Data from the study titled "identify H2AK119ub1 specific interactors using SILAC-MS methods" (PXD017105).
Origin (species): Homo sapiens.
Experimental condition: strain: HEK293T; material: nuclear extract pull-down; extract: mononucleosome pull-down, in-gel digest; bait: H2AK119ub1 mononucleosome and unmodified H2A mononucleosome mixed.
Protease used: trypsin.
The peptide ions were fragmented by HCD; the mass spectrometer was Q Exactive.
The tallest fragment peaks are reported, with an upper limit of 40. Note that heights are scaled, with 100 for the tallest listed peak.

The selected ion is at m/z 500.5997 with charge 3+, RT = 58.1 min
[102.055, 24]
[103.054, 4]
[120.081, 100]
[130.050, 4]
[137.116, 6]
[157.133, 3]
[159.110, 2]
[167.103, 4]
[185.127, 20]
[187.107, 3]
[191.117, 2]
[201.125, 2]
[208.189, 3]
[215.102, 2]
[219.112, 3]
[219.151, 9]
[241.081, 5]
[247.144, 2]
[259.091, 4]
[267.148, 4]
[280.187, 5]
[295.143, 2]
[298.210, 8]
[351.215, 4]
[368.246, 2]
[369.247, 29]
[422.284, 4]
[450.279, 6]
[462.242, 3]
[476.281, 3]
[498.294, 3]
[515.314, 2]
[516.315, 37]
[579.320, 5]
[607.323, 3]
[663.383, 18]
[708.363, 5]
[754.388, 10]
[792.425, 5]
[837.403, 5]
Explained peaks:
185.127	y1 +R[Label:13C(6)15N(4)]
298.210	y2 +L
369.247	y3 +A
516.315	y4 +F
663.383	y5 +F
792.425	y6 +E
450.279	b4
579.320	b5 +E
708.363	b6 +E
837.403	b7 +E
167.103	b3-H2O++
208.189	a2
422.284	a4
187.107	VD-CO internal
191.117	FA-CO internal
215.102	VD internal
219.112	FA internal
241.081	EE-H2O internal
259.091	EE internal
267.148	FF-CO internal
295.143	FF internal
102.055	imm E
120.081	imm F
Possible identities: {"K[Label:13C(6)15N(2)]VDVEEEFFALR[Label:13C(6)15N(4)]": 0.99}
Modified residues: a heavy SILAC label on K1 and a heavy SILAC label on R12; Monoisotopic mass: 1498.7787 Da; Precursor error: -0.9 ppm; Bonds covered: 8 of 11; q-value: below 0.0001; Protein match: Proliferation marker protein Ki-67 (MKI67, P46013); Residues: 1517-1528; Residues whose order the peaks leave open: K1-V4